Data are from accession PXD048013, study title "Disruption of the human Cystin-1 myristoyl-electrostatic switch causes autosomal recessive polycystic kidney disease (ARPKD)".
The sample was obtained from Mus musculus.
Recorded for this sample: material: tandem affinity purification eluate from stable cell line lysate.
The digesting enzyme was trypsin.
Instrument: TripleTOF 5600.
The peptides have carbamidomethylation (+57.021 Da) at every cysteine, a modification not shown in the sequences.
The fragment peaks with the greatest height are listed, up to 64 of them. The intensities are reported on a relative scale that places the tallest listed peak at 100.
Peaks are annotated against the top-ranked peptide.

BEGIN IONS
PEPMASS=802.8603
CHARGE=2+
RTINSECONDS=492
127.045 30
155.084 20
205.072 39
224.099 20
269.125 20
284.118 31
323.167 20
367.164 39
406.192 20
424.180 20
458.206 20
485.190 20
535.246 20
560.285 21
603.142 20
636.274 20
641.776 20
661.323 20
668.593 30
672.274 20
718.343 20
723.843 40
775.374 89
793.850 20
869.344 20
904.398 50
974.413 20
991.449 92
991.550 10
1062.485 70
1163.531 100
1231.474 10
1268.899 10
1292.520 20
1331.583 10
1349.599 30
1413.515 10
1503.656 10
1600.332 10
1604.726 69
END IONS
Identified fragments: internal-GP 155.08, b5-18 424.18, y5 560.29, y6 661.32, y7 718.34, y8 775.37, parent-18^2 793.85, y9 904.40, y10-17 974.41, y10 991.45, y11 1062.49, y12 1163.53, y14-18 1331.58, y14 1349.60, y16 1503.66, parent 1604.73
Proposed peptide: TGPGETASEGGTADQAR (confidence 0.99)
Theoretical neutral mass: 1603.7074 Da; Mass error: -0.8 ppm; Intensity explained: 56%; Bond coverage: 10 of 16; Protein: Cystin 1 (Cys1, A0A0R4J216); Position in protein: 23-39; Organism: Mus musculus; Measured neutral mass: 1603.706 Da; Peptide ends: one end was not made by the enzyme